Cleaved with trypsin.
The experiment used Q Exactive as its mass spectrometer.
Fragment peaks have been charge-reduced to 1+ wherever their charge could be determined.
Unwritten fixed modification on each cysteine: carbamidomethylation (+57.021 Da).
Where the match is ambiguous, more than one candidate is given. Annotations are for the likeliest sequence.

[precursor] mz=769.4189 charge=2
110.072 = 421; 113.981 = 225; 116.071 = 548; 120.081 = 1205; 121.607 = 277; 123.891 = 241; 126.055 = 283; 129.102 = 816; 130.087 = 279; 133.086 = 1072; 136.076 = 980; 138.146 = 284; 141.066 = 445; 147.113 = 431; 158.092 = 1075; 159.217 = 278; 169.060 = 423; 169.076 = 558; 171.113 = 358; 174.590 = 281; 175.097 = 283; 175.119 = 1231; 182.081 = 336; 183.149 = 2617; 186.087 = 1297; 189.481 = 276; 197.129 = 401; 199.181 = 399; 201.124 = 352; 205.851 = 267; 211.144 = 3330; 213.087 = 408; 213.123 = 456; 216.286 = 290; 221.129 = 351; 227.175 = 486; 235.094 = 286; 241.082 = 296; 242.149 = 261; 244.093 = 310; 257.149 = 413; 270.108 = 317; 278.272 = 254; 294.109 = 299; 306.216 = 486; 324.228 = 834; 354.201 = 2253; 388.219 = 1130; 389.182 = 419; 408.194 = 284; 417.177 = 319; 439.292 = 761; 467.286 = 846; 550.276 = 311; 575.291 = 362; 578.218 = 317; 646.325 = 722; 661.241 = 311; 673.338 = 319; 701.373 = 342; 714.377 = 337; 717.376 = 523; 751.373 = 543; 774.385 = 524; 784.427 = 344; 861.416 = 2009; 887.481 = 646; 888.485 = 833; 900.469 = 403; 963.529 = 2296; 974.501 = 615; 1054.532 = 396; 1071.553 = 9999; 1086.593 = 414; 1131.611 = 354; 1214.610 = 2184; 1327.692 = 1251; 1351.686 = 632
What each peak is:
ion	m/z
y1-NH3	158.09
y1	175.12
a2	183.15
internal AN	186.09
internal IS	201.12
b2	211.14
internal IE[Methyl]	257.15
b3-H2O	306.22
b3	324.23
internal PIE[Methyl]	354.20
a4	439.29
b4	467.29
y5	575.29
y6	646.33
y7	774.39
y8	861.42
y9	974.50
y10-NH3	1054.53
y10	1071.55
y11	1214.61
y12	1327.69
Candidate: LPIE[Methyl]PISQASANQR
How sure: fairly confident
Other contenders: none
Modified residues: methylation on E4
Molecular formula: C66H112N20O22
Theoretical neutral mass: 1536.8260 Da
Mass error: -1.8 ppm
Intensity explained: 56%
Bond coverage: 9 of 13
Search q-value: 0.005
Residues whose order the peaks leave open: L1-P2, S10-Q13